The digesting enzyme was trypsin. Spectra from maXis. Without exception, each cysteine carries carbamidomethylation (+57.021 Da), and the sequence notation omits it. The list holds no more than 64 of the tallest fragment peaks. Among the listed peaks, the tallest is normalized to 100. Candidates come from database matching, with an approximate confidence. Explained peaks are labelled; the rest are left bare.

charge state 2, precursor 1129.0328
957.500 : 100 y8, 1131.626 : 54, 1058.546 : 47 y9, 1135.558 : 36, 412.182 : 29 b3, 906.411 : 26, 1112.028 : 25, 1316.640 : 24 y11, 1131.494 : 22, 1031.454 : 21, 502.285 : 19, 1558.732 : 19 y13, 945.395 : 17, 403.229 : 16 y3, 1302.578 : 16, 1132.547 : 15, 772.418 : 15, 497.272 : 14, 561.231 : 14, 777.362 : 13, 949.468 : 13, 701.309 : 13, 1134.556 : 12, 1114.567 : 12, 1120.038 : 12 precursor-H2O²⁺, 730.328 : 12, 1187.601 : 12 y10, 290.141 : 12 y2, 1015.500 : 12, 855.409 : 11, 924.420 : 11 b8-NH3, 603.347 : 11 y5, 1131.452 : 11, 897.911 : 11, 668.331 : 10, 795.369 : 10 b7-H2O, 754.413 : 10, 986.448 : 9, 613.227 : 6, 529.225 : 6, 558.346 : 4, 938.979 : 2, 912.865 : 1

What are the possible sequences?
FTYISSNQEETPQETVIDR, probability 99%

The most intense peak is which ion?
Assignment for m/z 957.500: y8, i.e. the last 8 residues (PQETVIDR), charge 1+.

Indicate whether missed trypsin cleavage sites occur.
None present.

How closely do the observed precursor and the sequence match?
Against the calculated m/z of 1129.0346, the error is -1.6 ppm.